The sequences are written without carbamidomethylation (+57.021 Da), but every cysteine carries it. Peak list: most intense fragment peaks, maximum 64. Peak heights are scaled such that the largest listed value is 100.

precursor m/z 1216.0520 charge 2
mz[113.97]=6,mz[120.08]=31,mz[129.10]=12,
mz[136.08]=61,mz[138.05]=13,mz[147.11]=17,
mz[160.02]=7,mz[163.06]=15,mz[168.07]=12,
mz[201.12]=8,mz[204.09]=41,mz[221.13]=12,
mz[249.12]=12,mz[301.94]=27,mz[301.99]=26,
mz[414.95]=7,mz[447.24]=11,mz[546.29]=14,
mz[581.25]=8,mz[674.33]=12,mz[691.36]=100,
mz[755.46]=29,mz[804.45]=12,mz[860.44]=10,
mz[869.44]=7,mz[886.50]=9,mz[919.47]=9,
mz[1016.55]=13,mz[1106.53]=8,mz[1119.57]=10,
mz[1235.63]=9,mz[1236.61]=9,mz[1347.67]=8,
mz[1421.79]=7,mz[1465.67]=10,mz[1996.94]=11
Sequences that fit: {"SLSNNTADYCGESIDLPFNWK": "90%"}
Modified residues: only the fixed ones
Formula: C106H155N27O37S
Matched intensity: 48%
Bonds covered: 8 of 20
Order not fixed by the main ion series: S1-L2, S3-Y9, C10-E12, S13-I14, P17-F18, N19-W20
Assigned peaks: 120.08 -> immonium F, 129.10 -> y1-H2O, 136.08 -> immonium Y, 147.11 -> y1, 201.12 -> b2, 447.24 -> y3, 674.33 -> y5-NH3, 691.36 -> y5, 804.45 -> y6, 919.47 -> y7, 1119.57 -> y9, 1465.67 -> y12

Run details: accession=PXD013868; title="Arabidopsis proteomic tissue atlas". Sample species: Arabidopsis thaliana. Conditions of this sample: strain: Columbia-0; genotype: wild type. For digestion, trypsin was used. Mass spectrometer: Q Exactive HF. Fragmentation method: HCD.